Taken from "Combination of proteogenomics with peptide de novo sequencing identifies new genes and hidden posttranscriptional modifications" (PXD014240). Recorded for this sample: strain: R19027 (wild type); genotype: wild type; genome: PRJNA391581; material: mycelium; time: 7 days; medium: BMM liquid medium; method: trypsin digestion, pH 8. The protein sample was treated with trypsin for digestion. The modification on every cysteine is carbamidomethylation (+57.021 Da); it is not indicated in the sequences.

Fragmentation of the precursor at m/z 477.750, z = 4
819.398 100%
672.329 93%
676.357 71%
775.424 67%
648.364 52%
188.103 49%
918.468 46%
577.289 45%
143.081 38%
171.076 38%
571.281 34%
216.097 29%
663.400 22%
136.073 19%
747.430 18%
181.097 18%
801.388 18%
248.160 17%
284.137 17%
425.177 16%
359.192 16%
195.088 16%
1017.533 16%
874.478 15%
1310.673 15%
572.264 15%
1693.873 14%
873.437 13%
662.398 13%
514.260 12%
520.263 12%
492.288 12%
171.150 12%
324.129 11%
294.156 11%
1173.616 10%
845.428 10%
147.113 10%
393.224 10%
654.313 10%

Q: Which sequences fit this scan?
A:
- NTPWVHGVVVFTGHETK | secure

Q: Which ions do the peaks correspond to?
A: 147.113 is y1 | 248.160 is y2 | 514.260 is y4 | 571.281 is y5 | 672.329 is y6 | 819.398 is y7 | 918.468 is y8 | 1017.533 is y9 | 1173.616 is y11 | 1310.673 is y12 | 216.097 is b2 | 359.192 is y3-H2O | 654.313 is y6-H2O | 801.388 is y7-H2O | 873.437 is b8-H2O | 188.103 is a2 | 195.088 is int(HG) | 284.137 is int(PW) | 294.156 is int(VHG) | 324.129 is int(GHE) | 393.224 is int(VHGV) | 425.177 is int(TGHE) | 520.263 is int(PWVH) | 577.289 is int(PWVHG) | 676.357 is int(PWVHGV)

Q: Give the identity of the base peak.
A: The signal at m/z 819.398 corresponds to y7, namely the last 7 residues (FTGHETK), charge 1+.